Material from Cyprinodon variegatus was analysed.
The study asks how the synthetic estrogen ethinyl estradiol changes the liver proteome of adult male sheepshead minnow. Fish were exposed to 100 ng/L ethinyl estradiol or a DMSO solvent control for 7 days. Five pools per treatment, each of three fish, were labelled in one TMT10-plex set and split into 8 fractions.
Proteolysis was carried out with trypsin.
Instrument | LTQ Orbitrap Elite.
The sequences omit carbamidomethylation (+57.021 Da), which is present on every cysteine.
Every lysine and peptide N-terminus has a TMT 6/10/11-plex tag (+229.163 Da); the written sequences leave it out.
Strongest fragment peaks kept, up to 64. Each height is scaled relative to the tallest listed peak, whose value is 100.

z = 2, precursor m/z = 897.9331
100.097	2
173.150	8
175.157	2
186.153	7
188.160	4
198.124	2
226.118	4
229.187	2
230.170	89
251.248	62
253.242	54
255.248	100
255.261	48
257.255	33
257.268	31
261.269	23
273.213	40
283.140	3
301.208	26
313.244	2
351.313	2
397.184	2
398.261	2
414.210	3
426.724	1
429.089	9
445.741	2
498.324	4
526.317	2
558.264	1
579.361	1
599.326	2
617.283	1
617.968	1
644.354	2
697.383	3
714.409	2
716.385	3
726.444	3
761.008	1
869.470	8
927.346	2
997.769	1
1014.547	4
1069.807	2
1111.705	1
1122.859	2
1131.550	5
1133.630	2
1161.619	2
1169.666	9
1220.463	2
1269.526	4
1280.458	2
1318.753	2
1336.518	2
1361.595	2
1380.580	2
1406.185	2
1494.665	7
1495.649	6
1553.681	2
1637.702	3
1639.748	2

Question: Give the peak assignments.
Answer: intact tag (230.170), a1 (273.213), b1 (301.208), b2 (398.261), a3 (498.324), b3 (526.317), b5 (697.383), b9²⁺ (716.385), b7 (1169.666), y9 (1269.526), y10-NH3 (1380.580), y11 (1494.665)

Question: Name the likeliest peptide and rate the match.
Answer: APQGNKDFDDDD [0.99]

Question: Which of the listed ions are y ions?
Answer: y9 and y11.

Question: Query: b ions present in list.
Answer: b1, b2, b3, b5, b7 and b9.